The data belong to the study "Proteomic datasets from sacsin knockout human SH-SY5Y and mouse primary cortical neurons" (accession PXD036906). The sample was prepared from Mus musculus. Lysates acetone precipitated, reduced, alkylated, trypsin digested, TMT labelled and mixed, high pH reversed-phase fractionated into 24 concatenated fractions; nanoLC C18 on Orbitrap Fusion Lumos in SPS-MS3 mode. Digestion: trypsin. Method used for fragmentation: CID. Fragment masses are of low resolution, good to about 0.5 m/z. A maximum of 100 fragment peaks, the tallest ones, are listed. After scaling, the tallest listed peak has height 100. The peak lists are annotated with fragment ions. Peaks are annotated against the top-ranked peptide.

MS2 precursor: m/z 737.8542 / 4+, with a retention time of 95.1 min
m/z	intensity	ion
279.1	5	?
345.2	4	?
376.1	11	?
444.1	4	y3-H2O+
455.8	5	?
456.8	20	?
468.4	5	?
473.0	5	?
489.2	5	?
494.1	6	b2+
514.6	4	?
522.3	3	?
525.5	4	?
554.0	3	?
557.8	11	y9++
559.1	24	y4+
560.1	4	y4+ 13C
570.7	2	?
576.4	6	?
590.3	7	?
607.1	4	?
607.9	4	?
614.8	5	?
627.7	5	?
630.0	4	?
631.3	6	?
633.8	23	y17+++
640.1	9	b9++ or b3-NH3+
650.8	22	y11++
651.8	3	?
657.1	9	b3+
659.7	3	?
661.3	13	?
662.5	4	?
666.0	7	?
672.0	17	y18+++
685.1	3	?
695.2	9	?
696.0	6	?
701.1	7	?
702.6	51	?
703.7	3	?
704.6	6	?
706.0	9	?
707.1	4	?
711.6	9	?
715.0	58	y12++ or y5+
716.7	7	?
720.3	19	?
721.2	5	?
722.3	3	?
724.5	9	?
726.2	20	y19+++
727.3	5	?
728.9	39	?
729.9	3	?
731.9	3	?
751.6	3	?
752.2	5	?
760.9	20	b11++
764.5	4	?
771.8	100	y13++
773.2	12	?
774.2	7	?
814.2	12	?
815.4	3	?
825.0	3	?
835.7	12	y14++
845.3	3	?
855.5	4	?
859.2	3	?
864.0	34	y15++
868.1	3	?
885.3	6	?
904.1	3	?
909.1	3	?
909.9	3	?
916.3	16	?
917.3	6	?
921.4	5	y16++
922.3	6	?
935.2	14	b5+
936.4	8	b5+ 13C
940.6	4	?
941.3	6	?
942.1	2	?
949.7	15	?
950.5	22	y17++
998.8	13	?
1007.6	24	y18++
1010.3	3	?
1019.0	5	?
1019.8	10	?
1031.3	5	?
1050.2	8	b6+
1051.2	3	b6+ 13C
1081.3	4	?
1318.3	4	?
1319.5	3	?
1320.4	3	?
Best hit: [TMT6plex]-YTYDYDGDGQLQSVAVNDRPTWR
Certainty: 0.99
Mods: a TMT 6/10/11-plex tag on the N-terminus; Monoisotopic mass: 2947.3940 Da; Mass error: -2.1 ppm; Share of listed intensity explained: 46%; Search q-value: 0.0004; Source protein: Teneurin-2 (Tenm2, Q9WTS5); Position in protein: 2191-2213; Precursor neutral mass: 2947.388 Da